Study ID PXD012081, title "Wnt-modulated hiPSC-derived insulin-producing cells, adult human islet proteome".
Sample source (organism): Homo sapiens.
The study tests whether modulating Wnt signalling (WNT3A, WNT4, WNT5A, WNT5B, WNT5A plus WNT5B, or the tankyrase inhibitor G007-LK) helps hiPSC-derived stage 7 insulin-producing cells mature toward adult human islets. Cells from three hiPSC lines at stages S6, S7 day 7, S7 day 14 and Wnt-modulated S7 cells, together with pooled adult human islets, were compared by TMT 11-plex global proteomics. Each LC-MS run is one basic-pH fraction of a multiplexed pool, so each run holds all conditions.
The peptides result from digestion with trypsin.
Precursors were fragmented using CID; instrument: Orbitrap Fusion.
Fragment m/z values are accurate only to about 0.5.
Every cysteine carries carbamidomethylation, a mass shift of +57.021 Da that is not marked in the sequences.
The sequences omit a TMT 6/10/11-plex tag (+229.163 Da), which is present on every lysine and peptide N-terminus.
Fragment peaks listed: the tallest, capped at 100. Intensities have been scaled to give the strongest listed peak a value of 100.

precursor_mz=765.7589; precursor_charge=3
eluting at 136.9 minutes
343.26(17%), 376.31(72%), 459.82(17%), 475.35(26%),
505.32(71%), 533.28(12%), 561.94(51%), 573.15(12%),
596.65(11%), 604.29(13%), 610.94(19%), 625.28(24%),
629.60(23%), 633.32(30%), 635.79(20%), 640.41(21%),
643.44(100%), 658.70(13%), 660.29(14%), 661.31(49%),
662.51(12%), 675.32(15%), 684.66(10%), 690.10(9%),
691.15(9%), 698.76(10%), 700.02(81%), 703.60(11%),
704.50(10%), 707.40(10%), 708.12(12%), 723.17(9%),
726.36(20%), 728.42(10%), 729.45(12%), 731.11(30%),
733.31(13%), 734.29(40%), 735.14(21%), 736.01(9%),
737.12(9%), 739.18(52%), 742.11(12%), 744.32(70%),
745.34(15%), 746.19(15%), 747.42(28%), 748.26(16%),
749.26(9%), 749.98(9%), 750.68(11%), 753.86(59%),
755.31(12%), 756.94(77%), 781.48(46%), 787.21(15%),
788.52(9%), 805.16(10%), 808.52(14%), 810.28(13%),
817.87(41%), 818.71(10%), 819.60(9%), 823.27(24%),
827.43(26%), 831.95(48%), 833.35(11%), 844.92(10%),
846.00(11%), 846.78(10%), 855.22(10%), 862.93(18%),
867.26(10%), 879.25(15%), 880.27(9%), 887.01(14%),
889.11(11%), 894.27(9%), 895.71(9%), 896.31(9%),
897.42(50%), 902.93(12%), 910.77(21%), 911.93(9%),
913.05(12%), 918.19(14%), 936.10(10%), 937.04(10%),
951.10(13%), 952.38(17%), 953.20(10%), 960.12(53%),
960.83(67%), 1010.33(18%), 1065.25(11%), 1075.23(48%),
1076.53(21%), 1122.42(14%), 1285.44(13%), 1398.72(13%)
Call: LPGQPTIEGYLYTQEK
Match confidence: firm
Mods: only the fixed ones; Molecular formula: C100[13C]8H169N21[15N]2O31; Precursor mass error: -0.7 ppm; Explained intensity: 34%; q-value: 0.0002; Organism: Homo sapiens; Neutral mass: 2294.255 Da
Peak annotations:
643.44	b10++
700.02	b11++
376.31	y1
505.32	y2
960.83	b15++
561.94	b9++
897.42	y5
831.95	b13++
781.48	b12++
734.29	y4
633.32	y3
625.28	b4
735.14	y4 iso1
1010.33	y6
343.26	b1
1398.72	b11
533.28	b8++